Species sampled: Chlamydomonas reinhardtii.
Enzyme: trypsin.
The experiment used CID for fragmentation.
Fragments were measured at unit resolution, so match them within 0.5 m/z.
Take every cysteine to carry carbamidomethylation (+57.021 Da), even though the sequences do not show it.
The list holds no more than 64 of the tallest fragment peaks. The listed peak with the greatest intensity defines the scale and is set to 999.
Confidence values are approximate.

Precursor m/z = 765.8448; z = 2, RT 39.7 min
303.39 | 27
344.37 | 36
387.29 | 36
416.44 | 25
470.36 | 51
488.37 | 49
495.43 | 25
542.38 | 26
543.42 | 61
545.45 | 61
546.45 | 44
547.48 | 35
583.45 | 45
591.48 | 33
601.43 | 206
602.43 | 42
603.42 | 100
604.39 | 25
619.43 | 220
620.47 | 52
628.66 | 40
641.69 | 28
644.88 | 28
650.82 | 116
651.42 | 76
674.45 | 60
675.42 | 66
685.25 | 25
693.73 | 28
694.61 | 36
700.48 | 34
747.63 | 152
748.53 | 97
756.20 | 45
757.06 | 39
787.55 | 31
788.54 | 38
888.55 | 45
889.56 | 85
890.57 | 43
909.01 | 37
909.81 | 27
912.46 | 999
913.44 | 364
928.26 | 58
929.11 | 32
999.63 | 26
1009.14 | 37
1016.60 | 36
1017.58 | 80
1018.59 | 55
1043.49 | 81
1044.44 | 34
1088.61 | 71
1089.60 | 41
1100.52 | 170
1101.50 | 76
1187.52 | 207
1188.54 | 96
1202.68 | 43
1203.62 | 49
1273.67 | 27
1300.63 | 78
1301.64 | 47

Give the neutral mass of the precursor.
Multiplying (m/z − 1.00728) by 2 gives a neutral mass of 1529.675 Da.

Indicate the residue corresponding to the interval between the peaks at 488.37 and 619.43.
Observed difference: 131.06. Matching residue: methionine (M). Residue mass: 131.04.

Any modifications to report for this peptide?
No modifications to list.

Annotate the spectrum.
[(542.38, "y4"), (700.48, "y6 +SA"), (912.46, "y8 +PD"), (1043.49, "y9 +M"), (1100.52, "y10 +G"), (1187.52, "y11 +S"), (1300.63, "y12 +L"), (650.82, "y12++"), (488.37, "b5"), (619.43, "b6 +M"), (470.36, "b5-H2O"), (601.43, "b6-H2O"), (1203.62, "b12-H2O"), (602.43, "b6-H2O 13C"), (620.47, "b6 13C"), (913.44, "y8 13C"), (1044.44, "y9 13C"), (1101.50, "y10 13C"), (1188.54, "y11 13C"), (1301.64, "y12 13C")]

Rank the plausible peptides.
TELSGMPDSATMYK
How sure: secure